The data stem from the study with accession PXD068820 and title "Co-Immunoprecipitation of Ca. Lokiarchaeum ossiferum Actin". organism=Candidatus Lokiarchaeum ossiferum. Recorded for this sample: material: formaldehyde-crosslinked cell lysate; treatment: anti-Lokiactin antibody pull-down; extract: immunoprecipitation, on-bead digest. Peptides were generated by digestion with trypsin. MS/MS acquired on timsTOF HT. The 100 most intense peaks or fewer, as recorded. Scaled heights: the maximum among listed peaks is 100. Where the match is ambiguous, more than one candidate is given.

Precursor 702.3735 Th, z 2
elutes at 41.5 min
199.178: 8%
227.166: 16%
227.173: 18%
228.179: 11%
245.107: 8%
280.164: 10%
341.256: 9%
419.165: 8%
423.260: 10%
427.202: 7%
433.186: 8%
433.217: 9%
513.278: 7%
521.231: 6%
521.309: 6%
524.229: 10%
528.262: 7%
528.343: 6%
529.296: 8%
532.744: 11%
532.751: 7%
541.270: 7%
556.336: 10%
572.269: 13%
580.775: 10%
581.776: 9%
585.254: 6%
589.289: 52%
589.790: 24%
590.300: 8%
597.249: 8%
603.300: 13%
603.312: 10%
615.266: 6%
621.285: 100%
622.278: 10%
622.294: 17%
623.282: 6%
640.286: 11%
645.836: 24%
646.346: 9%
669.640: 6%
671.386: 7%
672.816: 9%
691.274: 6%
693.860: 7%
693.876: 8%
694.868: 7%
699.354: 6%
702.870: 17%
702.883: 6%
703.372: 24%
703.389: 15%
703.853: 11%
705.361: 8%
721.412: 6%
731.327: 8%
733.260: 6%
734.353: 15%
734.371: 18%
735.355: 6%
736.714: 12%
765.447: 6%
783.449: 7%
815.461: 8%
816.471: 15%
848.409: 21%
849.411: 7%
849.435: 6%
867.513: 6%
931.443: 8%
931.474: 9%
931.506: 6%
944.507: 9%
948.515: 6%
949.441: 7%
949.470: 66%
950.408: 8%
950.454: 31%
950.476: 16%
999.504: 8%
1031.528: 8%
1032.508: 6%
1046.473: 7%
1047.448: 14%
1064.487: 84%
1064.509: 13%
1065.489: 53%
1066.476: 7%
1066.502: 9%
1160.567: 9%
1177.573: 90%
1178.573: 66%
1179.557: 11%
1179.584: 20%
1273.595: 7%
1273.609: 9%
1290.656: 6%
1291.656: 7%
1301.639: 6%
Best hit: ILLDTNLTSEER
Confidence: 99%
Modified residues: none; Mass error: +1.5 ppm; Explained intensity: 56%; Bonds covered: 7 of 11; Neutral mass: 1402.732 Da; Order not fixed by the main ion series: T8-R12
Interpreted peaks:
621.285 → y5
734.371 → y6 +L
848.409 → y7 +N
949.470 → y8 +T
1064.487 → y9 +D
532.744 → y9^2
1177.573 → y10 +L
589.289 → y10^2
1290.656 → y11 +L
645.836 → y11^2
227.173 → b2 +IL
556.336 → b5 +LDT
783.449 → b7 +NL
931.443 → y8-H2O
1046.473 → y9-H2O
1047.448 → y9-NH3
524.229 → y9-NH3^2
1160.567 → y10-NH3
580.775 → y10-NH3^2
1273.609 → y11-NH3
765.447 → b7-H2O
199.178 → a2
528.343 → a5
693.860 → precursor-NH3^2
589.790 → y10^2 iso1
849.411 → y7 iso1
950.476 → y8 iso1
1065.489 → y9 iso1
1066.502 → y9 iso2
1178.573 → y10 iso1
1179.584 → y10 iso2
1291.656 → y11 iso1